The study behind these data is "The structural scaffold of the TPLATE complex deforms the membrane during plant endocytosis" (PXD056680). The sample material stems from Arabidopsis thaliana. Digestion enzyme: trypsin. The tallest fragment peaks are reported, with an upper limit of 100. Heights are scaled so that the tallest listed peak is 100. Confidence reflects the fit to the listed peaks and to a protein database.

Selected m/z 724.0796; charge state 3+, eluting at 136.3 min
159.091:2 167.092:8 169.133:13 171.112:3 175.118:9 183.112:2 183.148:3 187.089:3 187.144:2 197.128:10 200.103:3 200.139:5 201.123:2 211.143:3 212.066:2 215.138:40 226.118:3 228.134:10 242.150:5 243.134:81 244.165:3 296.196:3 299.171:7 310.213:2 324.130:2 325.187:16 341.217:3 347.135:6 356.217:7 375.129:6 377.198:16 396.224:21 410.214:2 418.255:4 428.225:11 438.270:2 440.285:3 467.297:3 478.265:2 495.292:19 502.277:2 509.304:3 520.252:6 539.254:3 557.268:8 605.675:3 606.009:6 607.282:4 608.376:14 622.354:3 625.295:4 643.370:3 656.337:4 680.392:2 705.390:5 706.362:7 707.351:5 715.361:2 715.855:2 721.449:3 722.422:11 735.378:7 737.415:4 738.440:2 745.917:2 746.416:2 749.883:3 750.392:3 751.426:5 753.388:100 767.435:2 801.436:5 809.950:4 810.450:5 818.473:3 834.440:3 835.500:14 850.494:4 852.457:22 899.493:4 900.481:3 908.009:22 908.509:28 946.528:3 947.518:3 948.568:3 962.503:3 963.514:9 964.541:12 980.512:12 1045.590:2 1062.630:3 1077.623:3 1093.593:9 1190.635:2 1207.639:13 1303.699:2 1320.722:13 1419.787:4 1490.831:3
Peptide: LELPVQAVLNLQVPVEH[+57.0215]SK, 0.70
Assignments:
169.13	internal PV-28
171.11	internal AV
183.15	internal LP-28
197.13	internal PV
200.10	internal QA
200.14	internal VQ-28
211.14	internal LP
215.14	a2
228.13	internal VQ
242.15	internal LQ
243.13	b2
296.20	internal VPV
299.17	internal VQA
310.21	internal LPV
324.13	internal EH[+57.0215]
325.19	internal PVQ
341.22	internal LNL
356.22	b3
377.20	y6^2+
396.22	internal PVQA
410.21	y3-18
428.23	y3
438.27	internal LPVQ
440.29	internal VLNL
495.29	internal PVQAV
520.25	internal PVEH[+57.0215]
539.25	y4-18
557.27	y4
605.68	y16^3+
606.01	y16^3+ isotope
607.28	internal PVEH[+57.0215]S
608.38	internal PVQAVL
643.37	y17^3+
656.34	y5
680.39	b6
735.38	y6-18
737.42	y13-17^2+
745.92	y13^2+
746.42	y13^2+ isotope
751.43	b7
753.39	y6
801.44	y14-17^2+
809.95	y14^2+
810.45	y14^2+ isotope
834.44	y7-18
850.49	b8
852.46	y7
899.49	y16-17^2+
908.01	y16^2+
908.51	y16^2+ isotope
962.50	y8-18
964.54	y17^2+
980.51	y8
1077.62	b10
1093.59	y9
1207.64	y10
1303.70	y11-17
1320.72	y11
1419.79	y12
1490.83	y13